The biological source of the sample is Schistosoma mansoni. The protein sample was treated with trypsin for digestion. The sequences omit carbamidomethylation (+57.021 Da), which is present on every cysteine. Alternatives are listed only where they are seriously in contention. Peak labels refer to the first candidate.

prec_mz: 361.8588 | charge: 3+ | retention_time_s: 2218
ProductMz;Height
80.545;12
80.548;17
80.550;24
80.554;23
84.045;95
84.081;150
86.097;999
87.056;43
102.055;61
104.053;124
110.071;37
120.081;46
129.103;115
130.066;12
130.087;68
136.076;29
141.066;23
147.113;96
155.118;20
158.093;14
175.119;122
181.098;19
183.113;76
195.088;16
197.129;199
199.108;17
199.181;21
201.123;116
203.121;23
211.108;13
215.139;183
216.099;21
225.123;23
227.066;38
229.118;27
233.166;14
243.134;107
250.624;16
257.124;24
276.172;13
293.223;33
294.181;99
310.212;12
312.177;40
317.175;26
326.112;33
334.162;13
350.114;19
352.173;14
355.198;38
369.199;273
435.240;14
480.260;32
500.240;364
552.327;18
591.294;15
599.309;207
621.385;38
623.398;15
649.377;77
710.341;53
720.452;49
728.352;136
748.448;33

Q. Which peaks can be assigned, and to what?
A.
86.097	imm(L/I)
500.240	y4
369.199	y3
599.309	y5
215.139	a2
728.352	y6
104.053	imm(M)
175.119	y1
201.123	internal EV-28
243.134	b2
84.045	imm(E-18)
102.055	a1
710.341	y6-18
312.177	y2
110.071	imm(H)
229.118	internal EV
225.123	b2-18
195.088	internal GH
250.624	y4^2
158.093	y1-17
352.173	y3-17
211.108	internal EV-18

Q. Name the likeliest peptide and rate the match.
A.
1. EIIEVMGHR | firm

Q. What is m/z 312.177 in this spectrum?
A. m/z 312.177: y2, the last 2 residues (HR), charge 1+.